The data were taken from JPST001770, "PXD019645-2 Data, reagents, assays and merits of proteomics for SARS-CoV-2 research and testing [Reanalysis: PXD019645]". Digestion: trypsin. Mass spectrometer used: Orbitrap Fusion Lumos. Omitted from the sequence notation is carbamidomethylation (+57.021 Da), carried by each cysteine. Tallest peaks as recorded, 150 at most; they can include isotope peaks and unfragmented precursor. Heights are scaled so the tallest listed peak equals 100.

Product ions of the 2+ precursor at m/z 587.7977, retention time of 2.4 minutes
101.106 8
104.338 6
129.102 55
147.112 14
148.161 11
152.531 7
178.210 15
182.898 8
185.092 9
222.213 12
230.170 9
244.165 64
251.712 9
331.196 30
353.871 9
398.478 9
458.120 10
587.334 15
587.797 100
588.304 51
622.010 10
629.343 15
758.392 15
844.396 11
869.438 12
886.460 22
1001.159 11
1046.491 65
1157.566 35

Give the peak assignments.
147.11	y1 +K
244.17	y2 +P
331.20	y3 +S
886.46	y8
1046.49	y9 +C
844.40	b7
129.10	y1-H2O
869.44	y8-NH3
101.11	a1
587.80	parent 2+
185.09	int. SP
588.30	parent 2+ 13C

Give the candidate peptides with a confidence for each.
KCQEQAVSPK (99%)

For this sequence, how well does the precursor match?
Computed m/z 587.7979, giving -0.3 ppm error.

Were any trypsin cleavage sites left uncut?
Missed sites: 1, after K1.